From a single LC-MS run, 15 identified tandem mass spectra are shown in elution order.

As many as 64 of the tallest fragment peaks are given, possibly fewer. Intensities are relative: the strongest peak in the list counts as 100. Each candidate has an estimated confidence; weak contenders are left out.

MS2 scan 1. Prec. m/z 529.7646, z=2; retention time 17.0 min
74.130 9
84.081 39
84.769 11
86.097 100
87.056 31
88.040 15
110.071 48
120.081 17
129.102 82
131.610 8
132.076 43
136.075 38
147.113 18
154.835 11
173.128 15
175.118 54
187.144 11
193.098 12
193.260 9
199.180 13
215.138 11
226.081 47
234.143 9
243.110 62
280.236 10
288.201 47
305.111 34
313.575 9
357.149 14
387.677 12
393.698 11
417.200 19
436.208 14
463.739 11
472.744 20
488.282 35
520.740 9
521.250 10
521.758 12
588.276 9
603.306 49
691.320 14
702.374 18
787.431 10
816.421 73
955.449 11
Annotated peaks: 86.097 = imm(L/I), 87.056 = a1, 88.040 = imm(D), 175.118 = y1, 226.081 = b2-NH3, 243.110 = b2, 288.201 = y2, 357.149 = b3, 463.739 = y8-H2O^2, 472.744 = y8^2, 488.282 = y4, 521.250 = p-NH3^2, 603.306 = y5, 702.374 = y6, 816.421 = y7
Likeliest peptide: NQNVDAEIR
Est. probability: 99%
Alternative assignments: none close
PTMs: none
Elemental formula: C42H71N15O17
Monoisotopic mass: 1057.5152 Da
Bond coverage: 7 of 8
Neutral mass: 1057.515 Da

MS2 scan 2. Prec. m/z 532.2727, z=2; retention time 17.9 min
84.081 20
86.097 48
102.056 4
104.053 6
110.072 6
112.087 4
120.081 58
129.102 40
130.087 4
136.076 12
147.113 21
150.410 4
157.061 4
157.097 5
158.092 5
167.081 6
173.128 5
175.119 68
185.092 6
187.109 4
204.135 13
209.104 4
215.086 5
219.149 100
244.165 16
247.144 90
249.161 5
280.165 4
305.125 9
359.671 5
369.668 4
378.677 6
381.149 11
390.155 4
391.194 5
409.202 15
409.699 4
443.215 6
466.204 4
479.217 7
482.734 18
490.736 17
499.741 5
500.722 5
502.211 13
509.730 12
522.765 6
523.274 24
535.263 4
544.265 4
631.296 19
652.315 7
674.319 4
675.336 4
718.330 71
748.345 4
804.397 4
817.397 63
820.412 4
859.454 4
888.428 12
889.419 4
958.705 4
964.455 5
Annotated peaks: 104.053 = imm(M), 110.072 = imm(H), 112.087 = imm(R-NH3), 120.081 = imm(F), 158.092 = y1-NH3, 175.119 = y1, 187.109 = internal VS, 219.149 = a2, 247.144 = b2, 359.671 = y6^2, 409.202 = y7^2, 443.215 = y3, 482.734 = y8^2, 523.274 = p-H2O^2, 544.265 = y4, 631.296 = y5, 718.330 = y6, 817.397 = y7, 889.419 = b8, 964.455 = y8
Likeliest peptide: VFVSSTMHR
Est. probability: 99%
Alternative assignments: none close
PTMs: none
Elemental formula: C46H74N14O13S
Monoisotopic mass: 1062.5280 Da
Bond coverage: 7 of 8
Neutral mass: 1062.531 Da

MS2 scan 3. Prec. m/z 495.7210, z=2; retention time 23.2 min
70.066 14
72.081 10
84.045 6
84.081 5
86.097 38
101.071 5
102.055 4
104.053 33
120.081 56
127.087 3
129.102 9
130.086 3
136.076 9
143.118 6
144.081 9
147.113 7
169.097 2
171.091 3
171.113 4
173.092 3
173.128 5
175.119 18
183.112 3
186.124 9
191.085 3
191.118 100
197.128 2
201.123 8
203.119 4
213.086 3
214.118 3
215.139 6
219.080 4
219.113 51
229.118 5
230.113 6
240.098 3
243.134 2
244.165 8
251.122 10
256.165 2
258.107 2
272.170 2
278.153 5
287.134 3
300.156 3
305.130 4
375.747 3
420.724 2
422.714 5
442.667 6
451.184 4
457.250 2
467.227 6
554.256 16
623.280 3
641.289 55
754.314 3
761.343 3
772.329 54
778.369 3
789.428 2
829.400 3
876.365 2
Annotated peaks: 84.045 = imm(E-H2O), 102.055 = imm(E), 104.053 = imm(M), 120.081 = imm(F), 136.076 = imm(Y), 175.119 = y1, 191.085 = internal MS-CO, 191.118 = a2, 219.080 = internal MS, 219.113 = b2, 287.134 = y2-NH3, 467.227 = y3, 554.256 = y4, 623.280 = y5-H2O, 641.289 = y5, 754.314 = y6-H2O, 772.329 = y6
Likeliest peptide: AFMSSYER
Est. probability: 99%
Alternative assignments: none close
PTMs: none
Elemental formula: C43H63N11O14S
Monoisotopic mass: 989.4277 Da
Bond coverage: 5 of 7
Neutral mass: 989.427 Da

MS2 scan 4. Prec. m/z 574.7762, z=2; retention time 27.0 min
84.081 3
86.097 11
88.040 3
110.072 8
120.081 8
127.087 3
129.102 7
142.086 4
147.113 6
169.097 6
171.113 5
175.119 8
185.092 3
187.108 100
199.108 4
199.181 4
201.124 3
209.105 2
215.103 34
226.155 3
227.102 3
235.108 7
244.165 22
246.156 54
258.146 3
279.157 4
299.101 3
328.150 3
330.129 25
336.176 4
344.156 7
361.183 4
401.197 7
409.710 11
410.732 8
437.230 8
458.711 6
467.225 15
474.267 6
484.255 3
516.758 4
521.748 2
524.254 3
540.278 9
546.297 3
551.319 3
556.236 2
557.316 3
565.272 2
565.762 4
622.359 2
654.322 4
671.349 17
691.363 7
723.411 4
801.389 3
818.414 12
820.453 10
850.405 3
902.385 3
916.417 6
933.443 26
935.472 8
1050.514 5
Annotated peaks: 84.081 = imm(K-NH3), 88.040 = imm(D), 120.081 = imm(F), 129.102 = y1-H2O, 147.113 = y1, 171.113 = a2, 199.108 = b2, 226.155 = y2-H2O, 244.165 = y2, 328.150 = b3, 524.254 = y9^2
Likeliest peptide: TPEVESFDPK
Est. probability: 90%
Alternative assignments: none close
PTMs: none
Elemental formula: C51H77N11O19
Monoisotopic mass: 1147.5397 Da
Bond coverage: 5 of 9
Neutral mass: 1147.538 Da

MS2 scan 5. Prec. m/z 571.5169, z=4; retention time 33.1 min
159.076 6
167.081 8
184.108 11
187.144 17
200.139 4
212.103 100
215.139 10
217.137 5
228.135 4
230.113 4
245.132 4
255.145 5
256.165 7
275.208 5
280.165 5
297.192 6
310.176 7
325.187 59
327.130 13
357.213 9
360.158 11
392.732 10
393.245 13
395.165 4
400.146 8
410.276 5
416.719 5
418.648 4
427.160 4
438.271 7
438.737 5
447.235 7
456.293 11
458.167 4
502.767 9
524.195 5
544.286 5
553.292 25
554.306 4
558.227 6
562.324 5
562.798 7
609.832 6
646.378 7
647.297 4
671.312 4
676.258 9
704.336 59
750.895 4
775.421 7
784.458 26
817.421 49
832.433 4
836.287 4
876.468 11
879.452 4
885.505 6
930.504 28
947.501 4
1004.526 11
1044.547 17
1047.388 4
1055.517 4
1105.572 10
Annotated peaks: 275.208 = y2, 400.146 = b3, 418.648 = b6^2, 438.737 = y7^2, 502.767 = y9^2, 524.195 = b8-H2O^2, 544.286 = y10-H2O^2, 553.292 = y10^2, 609.832 = y11^2, 646.378 = y5, 676.258 = b5, 775.421 = y6, 836.287 = b6, 876.468 = y7, 947.501 = y8, 1004.526 = y9, 1047.388 = b8-H2O, 1105.572 = y10
Likeliest peptide: MMHFEC(+57.02)QTITGATEEEIKK
Est. probability: 99%
Alternative assignments: none close
PTMs: carbamidomethylation on C6
Elemental formula: C96H155N25O33S3
Monoisotopic mass: 2282.0381 Da
Bond coverage: 11 of 18
Neutral mass: 2282.038 Da

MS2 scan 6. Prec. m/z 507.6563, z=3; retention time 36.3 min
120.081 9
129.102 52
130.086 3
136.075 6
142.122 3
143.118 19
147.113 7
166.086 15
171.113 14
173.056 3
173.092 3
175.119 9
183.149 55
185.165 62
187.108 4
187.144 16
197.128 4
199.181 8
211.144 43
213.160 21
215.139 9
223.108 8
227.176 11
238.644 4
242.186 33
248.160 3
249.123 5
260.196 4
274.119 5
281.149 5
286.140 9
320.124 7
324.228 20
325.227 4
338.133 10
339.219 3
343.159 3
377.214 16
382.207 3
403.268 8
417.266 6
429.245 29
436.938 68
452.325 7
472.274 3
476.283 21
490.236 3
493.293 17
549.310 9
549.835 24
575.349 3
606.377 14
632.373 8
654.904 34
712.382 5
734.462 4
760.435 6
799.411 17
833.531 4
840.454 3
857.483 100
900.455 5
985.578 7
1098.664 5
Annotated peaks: 175.119 = y1, 183.149 = internal PI-CO, 185.165 = a2, 197.128 = internal VP, 199.181 = internal IL-CO, 211.144 = internal PI, 213.160 = b2, 227.176 = internal IL, 238.644 = y4^2, 242.186 = internal LK, 324.228 = b6-NH3^2, 377.214 = y3, 382.207 = internal PGAGV, 429.245 = y9^2, 436.938 = y13^3, 452.325 = internal PILK, 476.283 = y4, 493.293 = y10^2, 549.835 = y11^2, 575.349 = y5, 606.377 = y12^2, 632.373 = y6, 654.904 = y13^2, 760.435 = y8, 840.454 = y9-NH3, 857.483 = y9, 985.578 = y10, 1098.664 = y11
Likeliest peptide: IVPILKPGAGVVTTR
Est. probability: 99%
Alternative assignments: none close
PTMs: none
Elemental formula: C70H125N19O18
Monoisotopic mass: 1519.9450 Da
Bond coverage: 11 of 14
Neutral mass: 1519.947 Da
Another precursor seems to contribute: LTSYGGFLR (2+, m/z 507.28): 215.139 = b2, 549.310 = y5, 712.382 = y6, 799.411 = y7, 900.455 = y8

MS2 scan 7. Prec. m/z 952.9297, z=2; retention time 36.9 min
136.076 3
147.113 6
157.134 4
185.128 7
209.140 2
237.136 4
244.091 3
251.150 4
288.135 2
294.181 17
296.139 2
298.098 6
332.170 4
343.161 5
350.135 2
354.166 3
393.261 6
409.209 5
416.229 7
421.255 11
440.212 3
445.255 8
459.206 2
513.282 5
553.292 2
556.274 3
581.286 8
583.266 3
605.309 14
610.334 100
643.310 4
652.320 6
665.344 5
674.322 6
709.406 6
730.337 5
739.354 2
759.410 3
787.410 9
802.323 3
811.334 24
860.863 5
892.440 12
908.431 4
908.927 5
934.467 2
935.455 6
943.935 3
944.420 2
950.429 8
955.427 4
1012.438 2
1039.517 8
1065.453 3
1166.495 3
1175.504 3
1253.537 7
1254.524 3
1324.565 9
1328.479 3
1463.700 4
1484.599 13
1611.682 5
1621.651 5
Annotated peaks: 136.076 = imm(Y), 147.113 = y1, 157.134 = a2, 185.128 = b2, 209.140 = internal VH-CO, 237.136 = internal VH, 294.181 = y2, 298.098 = internal HC(+57.02), 350.135 = internal SFD, 393.261 = a4, 409.209 = y3, 421.255 = b4, 553.292 = a5, 556.274 = y4, 581.286 = b5, 643.310 = y5, 652.320 = b6, 730.337 = y6, 739.354 = b7, 802.323 = y14-H2O^2, 811.334 = y14^2, 860.863 = y15^2, 943.935 = p-H2O^2, 944.420 = p-NH3^2, 950.429 = y8, 955.427 = b9, 1012.438 = b10, 1065.453 = y9, 1166.495 = y10, 1175.504 = b11, 1253.537 = y11, 1324.565 = y12, 1484.599 = y13, 1611.682 = b15, 1621.651 = y14
Likeliest peptide: ALVHC(+57.02)ASTDGYSSFDFK
Est. probability: 99%
Alternative assignments: none close
PTMs: carbamidomethylation on C5
Elemental formula: C84H121N21O28S
Monoisotopic mass: 1903.8411 Da
Bond coverage: 15 of 16
Neutral mass: 1903.845 Da

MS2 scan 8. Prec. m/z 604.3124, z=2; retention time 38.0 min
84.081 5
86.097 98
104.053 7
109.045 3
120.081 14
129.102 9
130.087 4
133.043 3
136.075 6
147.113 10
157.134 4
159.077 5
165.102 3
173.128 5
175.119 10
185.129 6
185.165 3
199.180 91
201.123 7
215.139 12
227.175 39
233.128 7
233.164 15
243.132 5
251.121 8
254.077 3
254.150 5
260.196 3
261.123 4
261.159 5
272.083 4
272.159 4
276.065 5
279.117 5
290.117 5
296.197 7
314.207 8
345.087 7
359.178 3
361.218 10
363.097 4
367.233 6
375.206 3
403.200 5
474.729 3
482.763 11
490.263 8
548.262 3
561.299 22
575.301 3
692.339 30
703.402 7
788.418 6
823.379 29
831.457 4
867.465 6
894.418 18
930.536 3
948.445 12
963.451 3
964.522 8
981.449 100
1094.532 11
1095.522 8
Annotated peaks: 86.097 = imm(L/I), 104.053 = imm(M), 159.077 = internal SA, 173.128 = internal LS-CO, 175.119 = y1, 199.180 = a2, 201.123 = internal LS, 227.175 = b2, 254.150 = internal LSA-H2O, 272.159 = internal LSA, 290.117 = internal SAM, 296.197 = b3-H2O, 314.207 = b3, 361.218 = y3, 367.233 = b4-H2O, 403.200 = internal LSAM, 490.263 = y4, 561.299 = y5, 692.339 = y6, 823.379 = y7, 894.418 = y8, 981.449 = y9, 1094.532 = y10
Likeliest peptide: ILSAMMAESVR
Est. probability: 99%
Alternative assignments: none close
PTMs: none
Elemental formula: C50H90N14O16S2
Monoisotopic mass: 1206.6101 Da
Bond coverage: 9 of 10
Neutral mass: 1206.610 Da

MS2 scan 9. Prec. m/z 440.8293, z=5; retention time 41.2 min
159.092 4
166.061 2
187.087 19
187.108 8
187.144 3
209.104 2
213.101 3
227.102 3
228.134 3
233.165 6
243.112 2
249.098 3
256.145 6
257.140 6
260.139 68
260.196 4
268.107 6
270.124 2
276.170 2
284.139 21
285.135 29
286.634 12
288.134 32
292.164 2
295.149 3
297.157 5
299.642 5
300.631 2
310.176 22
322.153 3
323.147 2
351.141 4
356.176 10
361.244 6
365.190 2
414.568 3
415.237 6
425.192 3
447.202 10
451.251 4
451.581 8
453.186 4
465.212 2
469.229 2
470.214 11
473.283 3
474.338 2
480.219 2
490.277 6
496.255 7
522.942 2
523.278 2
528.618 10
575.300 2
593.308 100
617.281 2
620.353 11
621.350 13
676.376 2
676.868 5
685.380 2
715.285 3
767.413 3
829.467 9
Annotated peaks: 257.140 = a2, 260.196 = y2, 285.135 = b2, 300.631 = b5-NH3^2, 323.147 = internal HAN, 356.176 = b3, 361.244 = y3, 414.568 = y10^3, 415.237 = y7^2, 453.186 = b4-NH3, 469.229 = internal PEEI, 470.214 = b4, 480.219 = b8^2, 490.277 = y12^3, 528.618 = y13^3, 617.281 = b5, 621.350 = y10^2, 676.376 = y11-H2O^2, 676.868 = y11-NH3^2, 685.380 = y11^2, 715.285 = b6-NH3, 829.467 = y7
Likeliest peptide: FHANFDVQHFKPEEITIK
Est. probability: 99%
Alternative assignments: none close
PTMs: none
Elemental formula: C103H150N26O28
Monoisotopic mass: 2199.1113 Da
Bond coverage: 10 of 17
Neutral mass: 2199.110 Da

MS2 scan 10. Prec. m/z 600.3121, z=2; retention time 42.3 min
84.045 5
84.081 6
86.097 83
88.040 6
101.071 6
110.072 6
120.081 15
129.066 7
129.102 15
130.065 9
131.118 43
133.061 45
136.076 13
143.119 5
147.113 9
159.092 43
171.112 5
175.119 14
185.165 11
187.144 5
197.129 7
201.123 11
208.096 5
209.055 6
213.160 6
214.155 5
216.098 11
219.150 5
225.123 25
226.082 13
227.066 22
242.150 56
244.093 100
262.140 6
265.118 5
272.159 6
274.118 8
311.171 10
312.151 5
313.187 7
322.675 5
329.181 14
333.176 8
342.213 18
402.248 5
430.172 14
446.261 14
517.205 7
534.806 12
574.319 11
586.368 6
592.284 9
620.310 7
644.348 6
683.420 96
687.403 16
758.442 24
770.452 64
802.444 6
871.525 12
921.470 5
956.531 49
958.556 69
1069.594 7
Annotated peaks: 84.045 = imm(Q-NH3), 86.097 = imm(L/I), 88.040 = a1, 101.071 = imm(Q), 159.092 = imm(W), 175.119 = y1, 216.098 = a2, 226.082 = b2-H2O, 227.066 = b2-NH3, 244.093 = b2, 274.118 = internal WS, 313.187 = internal ALQ, 342.213 = y6^2, 402.248 = y3, 430.172 = b3, 517.205 = b4, 586.368 = y5, 683.420 = y6, 770.452 = y7, 956.531 = y8
Likeliest peptide: DQWSPALQVR
Est. probability: 99%
Alternative assignments: none close
PTMs: none
Elemental formula: C53H82N16O16
Monoisotopic mass: 1198.6095 Da
Bond coverage: 6 of 9
Neutral mass: 1198.610 Da
Another precursor seems to contribute: LQSLALQLADK (2+, m/z 600.35): 147.113 = y1, 242.150 = b2, 262.140 = y2, 329.181 = b3, 333.176 = y3, 446.261 = y4, 574.319 = y5, 687.403 = y6, 758.442 = y7, 871.525 = y8, 958.556 = y9

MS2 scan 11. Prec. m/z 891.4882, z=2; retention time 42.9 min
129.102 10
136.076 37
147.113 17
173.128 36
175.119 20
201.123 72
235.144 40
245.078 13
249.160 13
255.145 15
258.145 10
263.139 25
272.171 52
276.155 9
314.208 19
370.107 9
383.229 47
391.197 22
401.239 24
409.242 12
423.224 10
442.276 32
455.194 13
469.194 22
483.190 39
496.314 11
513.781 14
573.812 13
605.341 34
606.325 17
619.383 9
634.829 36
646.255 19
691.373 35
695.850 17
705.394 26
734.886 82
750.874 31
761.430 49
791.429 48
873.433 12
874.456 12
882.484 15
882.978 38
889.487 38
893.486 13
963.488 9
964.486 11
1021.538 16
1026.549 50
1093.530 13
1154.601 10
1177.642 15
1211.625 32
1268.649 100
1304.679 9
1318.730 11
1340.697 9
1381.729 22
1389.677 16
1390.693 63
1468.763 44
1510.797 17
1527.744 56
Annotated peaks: 136.076 = imm(Y), 173.128 = a2, 175.119 = y1, 201.123 = b2, 235.144 = internal VY-CO, 255.145 = y2-NH3, 258.145 = internal SLG, 263.139 = internal VY, 272.171 = y2, 314.208 = b3, 383.229 = b4-H2O, 401.239 = b4, 442.276 = y4, 496.314 = b5-H2O, 513.781 = y9^2, 605.341 = y5, 606.325 = y11^2, 634.829 = y12^2, 691.373 = y13^2, 734.886 = y14^2, 761.430 = y7, 791.429 = y15^2, 882.484 = p-H2O^2, 882.978 = p-NH3^2, 889.487 = y8, 893.486 = b9, 1021.538 = b10, 1026.549 = y9, 1154.601 = y10, 1177.642 = b12, 1211.625 = y11, 1268.649 = y12, 1340.697 = b13, 1381.729 = y13, 1468.763 = y14, 1510.797 = b15
Likeliest peptide: SLISLGGQHQGVYGLPR
Est. probability: 99%
Alternative assignments: none close
PTMs: none
Elemental formula: C79H128N24O23
Monoisotopic mass: 1780.9584 Da
Bond coverage: 13 of 16
Neutral mass: 1780.962 Da

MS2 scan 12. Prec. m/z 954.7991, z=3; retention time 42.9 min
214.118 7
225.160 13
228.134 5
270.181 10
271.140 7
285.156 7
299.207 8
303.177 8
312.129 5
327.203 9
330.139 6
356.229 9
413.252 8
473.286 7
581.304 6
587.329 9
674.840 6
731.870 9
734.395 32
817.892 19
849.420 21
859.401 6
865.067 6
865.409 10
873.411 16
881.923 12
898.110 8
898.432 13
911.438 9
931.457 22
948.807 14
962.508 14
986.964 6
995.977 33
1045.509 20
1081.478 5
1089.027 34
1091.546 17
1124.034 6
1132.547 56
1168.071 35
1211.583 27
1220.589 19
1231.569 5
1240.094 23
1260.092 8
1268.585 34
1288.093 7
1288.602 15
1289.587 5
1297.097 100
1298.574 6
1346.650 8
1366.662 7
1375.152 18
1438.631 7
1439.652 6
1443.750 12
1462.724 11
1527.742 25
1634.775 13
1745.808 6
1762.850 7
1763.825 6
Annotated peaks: 214.118 = internal GVG, 228.134 = internal VQ, 270.181 = b3, 271.140 = internal GVGG, 285.156 = internal VQG, 299.207 = a4, 303.177 = y2, 327.203 = b4, 473.286 = y4, 581.304 = b8-H2O, 587.329 = y5, 674.840 = y11^2, 731.870 = y12^2, 734.395 = y6, 817.892 = y14^2, 849.420 = y7, 873.411 = y15-NH3^2, 881.923 = y15^2, 931.457 = y16^2, 948.807 = p-H2O^3, 962.508 = y8, 986.964 = y17-H2O^2, 995.977 = y17^2, 1045.509 = y18^2, 1089.027 = y19^2, 1091.546 = y9, 1124.034 = y20-NH3^2, 1132.547 = y20^2, 1168.071 = y21^2, 1211.583 = y22^2, 1220.589 = y10, 1231.569 = y23-NH3^2, 1240.094 = y23^2, 1260.092 = y24-NH3^2, 1268.585 = y24^2, 1288.093 = y25-H2O^2, 1288.602 = y25-NH3^2, 1297.097 = y25^2, 1346.650 = y26^2, 1375.152 = y27^2, 1462.724 = y12, 1634.775 = y14, 1745.808 = y15-NH3, 1762.850 = y15
Likeliest peptide: IGVGGGSASSVEVQGDNKEELDFNAVQR
Est. probability: 99%
Alternative assignments: none close
PTMs: none
Elemental formula: C119H192N36O46
Monoisotopic mass: 2861.3791 Da
Bond coverage: 24 of 27
Neutral mass: 2861.375 Da

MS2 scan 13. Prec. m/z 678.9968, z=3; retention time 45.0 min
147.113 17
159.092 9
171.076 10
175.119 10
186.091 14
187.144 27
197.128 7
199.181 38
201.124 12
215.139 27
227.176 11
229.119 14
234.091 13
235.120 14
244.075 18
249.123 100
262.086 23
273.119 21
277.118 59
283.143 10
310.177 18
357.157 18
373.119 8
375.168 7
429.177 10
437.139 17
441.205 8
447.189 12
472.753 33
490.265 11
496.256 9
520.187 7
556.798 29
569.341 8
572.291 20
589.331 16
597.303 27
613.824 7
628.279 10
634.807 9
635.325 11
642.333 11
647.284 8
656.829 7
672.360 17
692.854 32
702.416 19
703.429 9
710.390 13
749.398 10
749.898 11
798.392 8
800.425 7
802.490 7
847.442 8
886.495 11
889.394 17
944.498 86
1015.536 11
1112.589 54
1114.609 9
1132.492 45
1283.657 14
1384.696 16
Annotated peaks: 147.113 = y1, 159.092 = imm(W), 187.144 = internal TI-CO, 197.128 = internal TI-H2O, 215.139 = internal TI, 234.091 = internal C(+57.02)T-CO, 235.120 = internal PH, 244.075 = internal C(+57.02)T-H2O, 249.123 = a2, 262.086 = internal C(+57.02)T, 273.119 = internal TGN, 277.118 = b2, 283.143 = internal NPA, 310.177 = y2, 357.157 = internal C(+57.02)TI-H2O, 375.168 = internal C(+57.02)TI, 472.753 = y7^2, 496.256 = y3, 520.187 = b4-H2O, 556.798 = y9^2, 597.303 = y4, 613.824 = y10^2, 642.333 = y11^2, 692.854 = y12^2, 710.390 = y5, 749.398 = y13^2, 749.898 = y13^2+i, 798.392 = internal PHITWY, 847.442 = y6, 944.498 = y7, 1015.536 = y8, 1112.589 = y9, 1283.657 = y11, 1384.696 = y12
Likeliest peptide: FEC(+57.02)TITGNPAPHITWYK
Est. probability: 99%
Alternative assignments: none close
PTMs: carbamidomethylation on C3
Elemental formula: C94H135N23O26S
Monoisotopic mass: 2033.9669 Da
Bond coverage: 14 of 16
Neutral mass: 2033.969 Da

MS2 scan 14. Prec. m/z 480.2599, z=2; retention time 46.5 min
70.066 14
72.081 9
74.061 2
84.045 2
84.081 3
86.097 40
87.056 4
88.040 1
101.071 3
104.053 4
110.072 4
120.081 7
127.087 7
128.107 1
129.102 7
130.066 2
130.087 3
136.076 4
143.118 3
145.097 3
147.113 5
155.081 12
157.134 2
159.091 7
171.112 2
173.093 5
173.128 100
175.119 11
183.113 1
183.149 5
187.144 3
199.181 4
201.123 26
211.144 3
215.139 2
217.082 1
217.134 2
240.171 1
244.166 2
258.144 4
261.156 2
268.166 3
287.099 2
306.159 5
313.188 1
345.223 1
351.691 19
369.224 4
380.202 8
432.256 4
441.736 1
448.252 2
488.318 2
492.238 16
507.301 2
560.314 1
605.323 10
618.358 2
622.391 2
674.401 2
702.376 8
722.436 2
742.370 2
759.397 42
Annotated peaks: 70.066 = imm(P), 86.097 = imm(L/I), 104.053 = imm(M), 127.087 = internal GP-CO, 143.118 = internal LG-CO, 155.081 = internal GP, 159.091 = imm(W), 171.112 = internal LG, 173.128 = a2, 175.119 = y1, 183.113 = b2-H2O, 183.149 = internal PL-CO, 201.123 = b2, 211.144 = internal PL, 258.144 = b3, 268.166 = internal LGP, 306.159 = y2, 351.691 = y5^2, 380.202 = y6^2, 492.238 = y3, 605.323 = y4, 702.376 = y5, 742.370 = y6-NH3, 759.397 = y6
Likeliest peptide: SLGPLWMR
Est. probability: 99%
Alternative assignments: none close
PTMs: none
Elemental formula: C44H70N12O10S
Monoisotopic mass: 958.5059 Da
Bond coverage: 6 of 7
Neutral mass: 958.505 Da

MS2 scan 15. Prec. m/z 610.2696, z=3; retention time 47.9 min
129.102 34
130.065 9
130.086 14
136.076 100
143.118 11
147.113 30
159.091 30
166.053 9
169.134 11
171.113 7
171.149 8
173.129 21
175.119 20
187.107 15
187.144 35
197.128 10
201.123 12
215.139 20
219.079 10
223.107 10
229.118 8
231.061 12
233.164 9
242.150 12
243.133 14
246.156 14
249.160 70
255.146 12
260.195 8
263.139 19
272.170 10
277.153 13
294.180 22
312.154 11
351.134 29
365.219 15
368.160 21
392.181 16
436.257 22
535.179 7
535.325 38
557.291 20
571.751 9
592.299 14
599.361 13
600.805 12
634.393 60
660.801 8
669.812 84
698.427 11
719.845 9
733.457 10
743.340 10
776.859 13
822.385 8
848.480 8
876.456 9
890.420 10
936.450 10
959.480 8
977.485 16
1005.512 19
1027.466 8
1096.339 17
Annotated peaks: 129.102 = y1-H2O, 130.086 = y1-NH3, 147.113 = y1, 219.079 = b2, 242.150 = internal VAA, 277.153 = y2-NH3, 294.180 = y2, 365.219 = y3, 436.257 = y4, 535.179 = b6, 535.325 = y5, 634.393 = y6, 733.457 = y7, 848.480 = y8, 1096.339 = b11
Likeliest peptide: M(+15.99)ADSGGTDDDDVVVAAFK
Est. probability: 99%
Alternative assignments: none close
PTMs: oxidation on M1
Elemental formula: C75H117N19O32S
Monoisotopic mass: 1827.7833 Da
Bond coverage: 10 of 17
Neutral mass: 1827.787 Da

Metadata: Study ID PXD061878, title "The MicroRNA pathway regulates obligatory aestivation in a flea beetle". organism=Psylliodes chrysocephalus. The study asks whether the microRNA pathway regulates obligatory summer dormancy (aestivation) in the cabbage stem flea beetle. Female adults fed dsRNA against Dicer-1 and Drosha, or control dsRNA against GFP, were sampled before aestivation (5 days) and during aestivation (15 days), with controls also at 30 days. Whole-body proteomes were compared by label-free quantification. Whole bodies of four females pooled, urea/thiourea extraction, chloroform/methanol precipitation, trypsin digestion in RapiGest, C18 StageTip cleanup; nano-LC reversed phase on Q Exactive HF, data-dependent top-10 HCD, label-free quantification in MaxQuant. The sample: material: whole body, adult females (pool of 4). Protein cleavage by trypsin. Fragmentation was done with HCD.